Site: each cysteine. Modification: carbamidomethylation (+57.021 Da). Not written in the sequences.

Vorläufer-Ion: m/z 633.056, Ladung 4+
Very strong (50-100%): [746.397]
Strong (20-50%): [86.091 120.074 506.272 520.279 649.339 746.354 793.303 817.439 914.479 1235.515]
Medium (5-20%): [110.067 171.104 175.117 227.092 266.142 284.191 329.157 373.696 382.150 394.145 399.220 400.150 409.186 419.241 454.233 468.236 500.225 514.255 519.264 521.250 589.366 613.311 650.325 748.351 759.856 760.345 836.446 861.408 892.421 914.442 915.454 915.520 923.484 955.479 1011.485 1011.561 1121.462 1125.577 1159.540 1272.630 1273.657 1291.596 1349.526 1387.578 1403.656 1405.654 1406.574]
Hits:
* LGIDDLVHFDFMDPPAPETLMR (firm)
Modifications: none; Monoisotopic mass: 2528.2080 Da; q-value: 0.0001; Protein: ATP-dependent RNA helicase DHX15 (DHX15, O43143); Neutral mass: 2528.195 Da; Residues the ladder does not order: L1-I3, L6-F9, E18-T19, L20-M21
Interpreted peaks: 175.117 -> y1, 284.191 -> b3, 373.696 -> y6^2, 394.145 -> int(DFM), 399.220 -> b4, 419.241 -> y3, 506.272 -> y9^2, 514.255 -> b5, 649.339 -> y5, 746.397 -> y6, 759.856 -> b13^2, 760.345 -> y13^2, 817.439 -> y7, 892.421 -> b16^2, 914.479 -> y8, 1125.577 -> b10, 1272.630 -> b11, 1403.656 -> b12

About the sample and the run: The sample was obtained from Homo sapiens. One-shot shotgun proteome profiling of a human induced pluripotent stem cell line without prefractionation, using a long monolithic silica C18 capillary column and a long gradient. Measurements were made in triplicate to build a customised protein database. Tryptic digest of 4 µg cell lysate injected directly onto a 2 m, 100 µm i.d. monolithic silica C18 capillary column; 8 h gradient at 500 nL/min; TripleTOF 5600. Sample conditions: strain: 201B7 induced pluripotent stem cell line (passage 32); material: cell lysate tryptic digest. Enzymatic digestion was performed using trypsin. The instrument was TripleTOF 5600.